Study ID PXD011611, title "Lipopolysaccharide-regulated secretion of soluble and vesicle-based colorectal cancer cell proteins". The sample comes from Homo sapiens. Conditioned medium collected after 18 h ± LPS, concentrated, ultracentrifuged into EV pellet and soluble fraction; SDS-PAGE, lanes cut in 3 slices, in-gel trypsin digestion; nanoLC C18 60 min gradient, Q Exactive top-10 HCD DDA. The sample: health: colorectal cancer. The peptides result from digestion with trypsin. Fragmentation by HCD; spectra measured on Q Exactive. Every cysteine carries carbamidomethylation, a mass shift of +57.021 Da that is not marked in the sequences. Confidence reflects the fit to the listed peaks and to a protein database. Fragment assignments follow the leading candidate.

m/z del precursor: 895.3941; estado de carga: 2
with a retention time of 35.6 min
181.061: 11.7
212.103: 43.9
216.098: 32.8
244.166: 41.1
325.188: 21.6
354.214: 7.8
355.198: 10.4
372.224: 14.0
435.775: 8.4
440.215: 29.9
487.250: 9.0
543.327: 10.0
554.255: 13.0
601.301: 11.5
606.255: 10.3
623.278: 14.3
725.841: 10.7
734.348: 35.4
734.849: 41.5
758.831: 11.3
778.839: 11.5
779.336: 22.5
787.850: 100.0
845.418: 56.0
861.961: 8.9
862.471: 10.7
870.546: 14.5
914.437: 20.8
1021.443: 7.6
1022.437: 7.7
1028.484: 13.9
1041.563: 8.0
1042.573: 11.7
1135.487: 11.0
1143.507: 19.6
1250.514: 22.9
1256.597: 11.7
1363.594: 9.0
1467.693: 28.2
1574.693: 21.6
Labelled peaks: y2 +PK (244.166), y3 +Q (372.224), y4 +D (487.250), y5 +N (601.301), y8 +CP(+15.99)F (1021.443), y9 +N (1135.487), y10 +D (1250.514), y11 +L (1363.594), y13 +PN (1574.693), y13²⁺ (787.850), b2 +SQ (216.098), y3-H2O (354.214), y3-NH3 (355.198), y13-H2O²⁺ (778.839), y13-NH3²⁺ (779.336), int PN (212.103), int PNL (325.188), int PNLD (440.215), int PNLDN (554.255)
Best candidate: SQPNLDNCP(+15.99)FNDQPK
Est. probability: 50%
Measured neutral mass: 1788.774 Da